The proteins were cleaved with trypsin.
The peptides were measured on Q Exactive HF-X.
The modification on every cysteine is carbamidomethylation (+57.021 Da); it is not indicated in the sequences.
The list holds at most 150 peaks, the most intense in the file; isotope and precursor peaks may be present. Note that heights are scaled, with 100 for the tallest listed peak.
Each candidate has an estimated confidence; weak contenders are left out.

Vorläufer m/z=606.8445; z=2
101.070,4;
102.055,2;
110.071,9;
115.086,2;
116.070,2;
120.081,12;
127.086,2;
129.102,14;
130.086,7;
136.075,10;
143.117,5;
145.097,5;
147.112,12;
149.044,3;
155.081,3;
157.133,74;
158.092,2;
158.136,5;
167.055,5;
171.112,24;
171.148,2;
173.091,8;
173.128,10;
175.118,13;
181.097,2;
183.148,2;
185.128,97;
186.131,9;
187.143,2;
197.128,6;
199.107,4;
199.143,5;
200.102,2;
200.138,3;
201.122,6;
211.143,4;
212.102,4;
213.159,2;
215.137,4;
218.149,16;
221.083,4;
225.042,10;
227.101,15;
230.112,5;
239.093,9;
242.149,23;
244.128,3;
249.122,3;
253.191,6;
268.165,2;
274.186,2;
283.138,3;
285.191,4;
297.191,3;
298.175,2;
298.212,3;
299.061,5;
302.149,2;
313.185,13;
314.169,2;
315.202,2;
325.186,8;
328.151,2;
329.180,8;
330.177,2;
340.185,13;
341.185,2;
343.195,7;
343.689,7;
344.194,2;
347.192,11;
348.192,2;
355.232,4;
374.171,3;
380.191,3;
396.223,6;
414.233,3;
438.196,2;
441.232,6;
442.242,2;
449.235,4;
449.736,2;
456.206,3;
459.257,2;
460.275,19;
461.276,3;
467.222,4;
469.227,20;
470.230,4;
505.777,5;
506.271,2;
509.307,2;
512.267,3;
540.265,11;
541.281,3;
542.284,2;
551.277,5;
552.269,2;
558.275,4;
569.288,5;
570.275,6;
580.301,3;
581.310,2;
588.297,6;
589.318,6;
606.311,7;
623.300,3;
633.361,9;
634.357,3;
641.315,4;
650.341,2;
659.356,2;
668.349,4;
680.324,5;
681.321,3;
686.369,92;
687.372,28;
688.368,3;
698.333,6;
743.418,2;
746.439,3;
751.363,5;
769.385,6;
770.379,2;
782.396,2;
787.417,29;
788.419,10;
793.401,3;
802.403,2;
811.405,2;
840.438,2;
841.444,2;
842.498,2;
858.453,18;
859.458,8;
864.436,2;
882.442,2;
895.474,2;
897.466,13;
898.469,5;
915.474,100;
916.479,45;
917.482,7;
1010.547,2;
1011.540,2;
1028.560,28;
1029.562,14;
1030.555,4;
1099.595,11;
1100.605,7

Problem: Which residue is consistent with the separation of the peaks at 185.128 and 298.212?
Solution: Observed 113.084, residue mass 113.084, matched to leucine or isoleucine (L/I).

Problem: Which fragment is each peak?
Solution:
m/z 147.112: y1
m/z 218.149: y2
m/z 347.192: y3
m/z 460.275: y4
m/z 589.318: y5
m/z 686.369: y6
m/z 343.689: y6++
m/z 787.417: y7
m/z 858.453: y8
m/z 915.474: y9
m/z 1028.560: y10
m/z 1099.595: y11
m/z 185.128: b2
m/z 298.212: b3
m/z 355.232: b4
m/z 129.102: y1-H2O
m/z 130.086: y1-NH3
m/z 200.138: y2-H2O
m/z 201.122: y2-NH3
m/z 329.180: y3-H2O
m/z 840.438: y8-H2O
m/z 897.466: y9-H2O
m/z 449.235: y9-H2O++
m/z 1010.547: y10-H2O
m/z 1011.540: y10-NH3
m/z 505.777: y10-H2O++
m/z 506.271: y10-NH3++
m/z 509.307: b6-H2O
m/z 157.133: a2
m/z 143.117: internal IG-CO
m/z 145.097: internal AT-CO
m/z 155.081: internal AT-H2O
m/z 171.112: internal IG
m/z 173.091: internal AT
m/z 181.097: internal TP-H2O
m/z 199.107: internal TP
m/z 212.102: internal GAT-H2O
m/z 227.101: internal PE
m/z 230.112: internal GAT
m/z 242.149: internal AIG
m/z 313.185: internal AIGA
m/z 314.169: internal LEA
m/z 328.151: internal TPE
m/z 340.185: internal PEL
m/z 343.195: internal IGAT
m/z 441.232: internal TPEL
m/z 469.227: internal PELE
m/z 540.265: internal PELEA
m/z 102.055: immonium E
m/z 158.136: a2 iso1
m/z 186.131: b2 iso1
m/z 348.192: y3 iso1
m/z 449.736: y9-H2O++ iso1
m/z 461.276: y4 iso1
m/z 470.230: internal PELE iso1
m/z 687.372: y6 iso1
m/z 788.419: y7 iso1
m/z 841.444: y8-H2O iso1
m/z 859.458: y8 iso1
m/z 898.469: y9-H2O iso1
m/z 916.479: y9 iso1
m/z 917.482: y9 iso2
m/z 1029.562: y10 iso1
m/z 1100.605: y11 iso1

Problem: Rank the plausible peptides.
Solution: IAIGATPELEAK
Estimated confidence: secure, 99%

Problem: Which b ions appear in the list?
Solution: b2, b3 and b4.

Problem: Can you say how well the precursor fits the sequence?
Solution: Theoretical m/z 606.8454; mass error -1.4 ppm.

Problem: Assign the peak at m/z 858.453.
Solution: For m/z 858.453, the assignment is y8: the last 8 residues (ATPELEAK), charge 1+.